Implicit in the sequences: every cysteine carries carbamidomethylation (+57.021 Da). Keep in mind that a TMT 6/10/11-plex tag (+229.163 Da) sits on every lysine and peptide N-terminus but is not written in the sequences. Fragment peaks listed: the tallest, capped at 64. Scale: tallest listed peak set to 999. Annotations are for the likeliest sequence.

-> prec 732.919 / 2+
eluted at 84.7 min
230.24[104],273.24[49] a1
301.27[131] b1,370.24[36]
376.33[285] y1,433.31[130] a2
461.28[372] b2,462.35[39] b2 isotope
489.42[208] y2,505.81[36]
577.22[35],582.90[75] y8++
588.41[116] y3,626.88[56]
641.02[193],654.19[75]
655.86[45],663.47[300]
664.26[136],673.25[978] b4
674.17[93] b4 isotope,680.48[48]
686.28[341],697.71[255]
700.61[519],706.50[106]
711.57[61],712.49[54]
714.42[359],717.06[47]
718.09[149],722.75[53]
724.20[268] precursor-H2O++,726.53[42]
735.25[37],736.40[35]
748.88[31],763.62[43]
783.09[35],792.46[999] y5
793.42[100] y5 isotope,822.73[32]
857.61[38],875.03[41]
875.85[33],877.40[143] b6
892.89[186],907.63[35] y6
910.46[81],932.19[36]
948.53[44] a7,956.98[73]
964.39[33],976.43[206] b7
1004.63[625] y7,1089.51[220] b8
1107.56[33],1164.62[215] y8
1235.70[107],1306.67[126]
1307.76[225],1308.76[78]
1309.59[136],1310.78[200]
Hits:
- ACPDGFVLK | secure
Elemental formula: C61[13C]8H111N13[15N]2O17S
Monoisotopic mass: 1463.8212 Da
From protein: Neuronal vesicle trafficking-associated protein 1 (Nsg1, Q62092)
Protein positions: 111-119
Organism: Mus musculus

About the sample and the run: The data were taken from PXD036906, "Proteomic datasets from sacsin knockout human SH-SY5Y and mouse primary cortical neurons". This one is from Mus musculus. The protease used was trypsin. Ions fragmented via CID. Low-resolution MS/MS; allow 0.5 m/z on fragment masses.